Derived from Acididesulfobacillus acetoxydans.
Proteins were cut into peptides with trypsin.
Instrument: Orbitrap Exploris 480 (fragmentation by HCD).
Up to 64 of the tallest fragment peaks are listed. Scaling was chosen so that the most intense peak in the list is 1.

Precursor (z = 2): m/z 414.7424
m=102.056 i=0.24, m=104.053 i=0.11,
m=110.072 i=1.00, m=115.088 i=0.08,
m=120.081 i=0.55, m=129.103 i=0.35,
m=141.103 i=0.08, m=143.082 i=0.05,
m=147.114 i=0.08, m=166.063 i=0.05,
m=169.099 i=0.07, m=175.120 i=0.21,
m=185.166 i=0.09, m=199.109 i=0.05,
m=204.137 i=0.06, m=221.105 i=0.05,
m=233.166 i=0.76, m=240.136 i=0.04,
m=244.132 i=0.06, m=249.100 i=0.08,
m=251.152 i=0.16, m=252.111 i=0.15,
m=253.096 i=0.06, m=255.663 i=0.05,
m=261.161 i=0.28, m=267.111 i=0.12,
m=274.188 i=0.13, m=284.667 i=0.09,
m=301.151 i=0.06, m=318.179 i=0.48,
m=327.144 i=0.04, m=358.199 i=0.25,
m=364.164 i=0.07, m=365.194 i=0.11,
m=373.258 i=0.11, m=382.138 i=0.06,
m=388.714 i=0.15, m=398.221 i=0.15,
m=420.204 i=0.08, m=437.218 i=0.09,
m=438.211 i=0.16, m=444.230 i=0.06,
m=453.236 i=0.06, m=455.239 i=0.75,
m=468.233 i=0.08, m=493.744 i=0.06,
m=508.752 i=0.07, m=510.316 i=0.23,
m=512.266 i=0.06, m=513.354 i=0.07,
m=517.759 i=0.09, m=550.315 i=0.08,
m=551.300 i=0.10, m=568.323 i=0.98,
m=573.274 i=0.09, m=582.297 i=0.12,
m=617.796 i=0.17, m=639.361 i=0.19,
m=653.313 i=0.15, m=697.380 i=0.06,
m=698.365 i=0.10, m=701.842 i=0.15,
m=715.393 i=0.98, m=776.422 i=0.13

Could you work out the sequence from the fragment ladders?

Precursor record: m/z 414.7424 | charge 2+ | neutral mass 827.470 Da.

Beginning at water plus a proton (19.018), read the y ions from the C-terminus:
y1 147.114: +128.096 = K
y2 204.137: +57.023 = G
y3 318.179: +114.042 = N
y4 455.239: +137.060 = H
y5 568.323: +113.084 = L/I
y6 715.393: +147.070 = F
What is left from the last y ion to MH+: 113.08 = L/I

The peptide assignment is IFIHNGK, for which the calculated mass is 827.465 Da. Telling L from I takes more than these masses.

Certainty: high, 99%
Interpreted peaks: 110.07 is immonium H | 120.08 is immonium F | 129.10 is y1-H2O | 147.11 is y1 | 204.14 is y2 | 233.17 is a2 | 251.15 is internal IH | 252.11 is internal HN | 261.16 is b2 | 284.67 is y5^2 | 301.15 is y3-NH3 | 318.18 is y3 | 358.20 is y6^2 | 365.19 is internal IHN | 398.22 is internal FIH | 438.21 is y4-NH3 | 455.24 is y4 | 512.27 is internal FIHN | 551.30 is y5-NH3 | 568.32 is y5 | 698.37 is y6-NH3 | 715.39 is y6